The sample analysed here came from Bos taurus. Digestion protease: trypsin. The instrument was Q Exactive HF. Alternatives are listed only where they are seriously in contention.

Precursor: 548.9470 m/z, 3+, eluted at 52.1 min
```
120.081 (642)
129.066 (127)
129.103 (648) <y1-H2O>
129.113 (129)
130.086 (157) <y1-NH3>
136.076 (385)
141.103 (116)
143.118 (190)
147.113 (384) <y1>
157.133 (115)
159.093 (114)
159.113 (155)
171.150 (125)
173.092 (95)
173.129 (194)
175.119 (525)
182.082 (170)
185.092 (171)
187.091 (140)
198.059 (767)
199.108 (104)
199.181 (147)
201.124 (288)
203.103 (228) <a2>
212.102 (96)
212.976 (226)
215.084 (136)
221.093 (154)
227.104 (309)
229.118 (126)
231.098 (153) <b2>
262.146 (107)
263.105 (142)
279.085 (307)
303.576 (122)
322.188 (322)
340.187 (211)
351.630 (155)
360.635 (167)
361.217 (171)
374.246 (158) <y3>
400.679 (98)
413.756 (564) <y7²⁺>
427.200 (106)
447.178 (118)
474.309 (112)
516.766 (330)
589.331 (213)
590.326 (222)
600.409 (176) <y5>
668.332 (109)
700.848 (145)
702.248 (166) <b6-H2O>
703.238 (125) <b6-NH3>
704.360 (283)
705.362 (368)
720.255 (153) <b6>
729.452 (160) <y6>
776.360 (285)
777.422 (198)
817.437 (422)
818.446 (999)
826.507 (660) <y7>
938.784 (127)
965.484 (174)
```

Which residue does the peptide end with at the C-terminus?
Lysine, i.e. K.

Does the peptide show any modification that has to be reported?
Yes, record propionamide on C4.

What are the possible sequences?
TENC(pam)NSVPELIQVK, secure, 99%

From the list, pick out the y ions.
y1, y3, y5, y6 and y7.

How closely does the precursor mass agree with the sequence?
The calculated value is m/z 548.9469, and the resulting error is +0.2 ppm.

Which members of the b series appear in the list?
b2 and b6.